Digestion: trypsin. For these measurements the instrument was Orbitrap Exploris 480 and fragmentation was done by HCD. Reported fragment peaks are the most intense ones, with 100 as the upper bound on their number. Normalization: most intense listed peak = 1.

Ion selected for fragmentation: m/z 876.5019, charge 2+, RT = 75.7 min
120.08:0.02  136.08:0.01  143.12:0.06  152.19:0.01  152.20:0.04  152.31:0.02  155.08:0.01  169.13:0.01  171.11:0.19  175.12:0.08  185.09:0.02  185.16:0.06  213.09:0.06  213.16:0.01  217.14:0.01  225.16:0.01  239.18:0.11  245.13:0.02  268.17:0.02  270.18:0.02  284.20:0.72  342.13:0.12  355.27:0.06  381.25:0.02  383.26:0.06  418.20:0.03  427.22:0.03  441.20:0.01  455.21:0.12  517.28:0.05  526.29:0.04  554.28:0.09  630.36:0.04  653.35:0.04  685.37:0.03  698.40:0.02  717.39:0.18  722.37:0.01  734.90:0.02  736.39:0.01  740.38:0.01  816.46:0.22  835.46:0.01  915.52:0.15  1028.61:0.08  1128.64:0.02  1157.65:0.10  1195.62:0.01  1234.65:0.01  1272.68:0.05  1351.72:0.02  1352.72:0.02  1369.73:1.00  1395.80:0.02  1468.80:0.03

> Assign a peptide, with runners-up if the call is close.
GLLVPDELVVSIVQDR
Reliability: 0.99
Runners-up: none close

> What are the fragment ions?
1369.73 [y12], 284.20 [b3], 816.46 [y7], 171.11 [b2], 717.39 [y6], 915.52 [y8], 455.21 [internal PDEL], 342.13 [internal PDE], 1157.65 [y10], 554.28 [internal PDELV], 1028.61 [y9], 175.12 [y1], 143.12 [a2], 185.16 [internal LV-CO], 213.09 [internal PD], 355.27 [a4], 383.26 [b4], 517.28 [y4], 1272.68 [y11], 653.35 [internal PDELVV], 630.36 [y5], 1468.80 [y13], 418.20 [y3], 685.37 [y12++], 1352.72 [y12-NH3], 185.09 [internal PD-CO], 734.90 [y13++], 1351.72 [y12-H2O], 441.20 [internal VPDE], 213.16 [internal LV]

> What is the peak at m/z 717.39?
The signal at m/z 717.39 is annotated y6: the last 6 residues (SIVQDR), charge 1+.

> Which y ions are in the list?
y1, y3, y4, y5, y6, y7, y8, y9, y10, y11, y12 and y13.